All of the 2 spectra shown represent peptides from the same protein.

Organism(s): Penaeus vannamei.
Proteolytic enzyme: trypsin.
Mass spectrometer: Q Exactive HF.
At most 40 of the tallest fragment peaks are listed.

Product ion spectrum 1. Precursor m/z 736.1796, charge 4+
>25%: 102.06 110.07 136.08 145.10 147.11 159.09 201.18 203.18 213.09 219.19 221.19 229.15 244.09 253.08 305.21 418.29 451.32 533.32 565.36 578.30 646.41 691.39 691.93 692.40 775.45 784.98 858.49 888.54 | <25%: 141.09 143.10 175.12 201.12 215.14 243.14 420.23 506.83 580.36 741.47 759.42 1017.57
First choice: [+304.2054]-LDLEIEDQLSVEQIK[+304.2054]EK[+304.2054]
Match confidence: 0.99
Assignments: {"immonium E": 102.06, "b1": 418.29, "y1": 451.32, "y3^2": 506.83, "b2": 533.32, "y2": 580.36, "b3": 646.41, "y6^2": 691.93, "y7^2": 741.47, "b4": 775.45, "y8^2": 784.98, "b5": 888.54, "b6": 1017.57}

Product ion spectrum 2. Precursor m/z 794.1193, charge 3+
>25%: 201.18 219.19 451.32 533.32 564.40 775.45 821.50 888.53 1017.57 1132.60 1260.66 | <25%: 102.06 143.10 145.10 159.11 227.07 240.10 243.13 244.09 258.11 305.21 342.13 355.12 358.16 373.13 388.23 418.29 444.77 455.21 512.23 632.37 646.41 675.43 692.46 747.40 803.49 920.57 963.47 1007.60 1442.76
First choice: [+304.2054]-LDLEIEDQLSVEQIK[+304.2054]
Match confidence: 0.99
Assignments: {"immonium E": 102.06, "int. EQ-18": 240.10, "int. LE": 243.13, "int. DQ": 244.09, "int. EQ": 258.11, "cleaved tag": 305.21, "int. EDQ-18": 355.12, "int. DLE": 358.16, "int. EDQ": 373.13, "b1": 418.29, "y1": 451.32, "b2": 533.32, "y2": 564.40, "b3": 646.41, "y3-17": 675.43, "y3": 692.46, "b4": 775.45, "y4-18": 803.49, "y4": 821.50, "b5": 888.53, "y5": 920.57, "y6": 1007.60, "b6": 1017.57, "b7": 1132.60, "b8": 1260.66, "b10-18": 1442.76}

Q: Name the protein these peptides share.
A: ATP citrate synthase (C7M84_016871, A0A3R7PAD7).

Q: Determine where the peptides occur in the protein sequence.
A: LDLEIEDQLSVEQIK (58-72), LDLEIEDQLSVEQIKEK (58-74).

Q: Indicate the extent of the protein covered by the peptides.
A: They cover 17 of 994 residues (2%).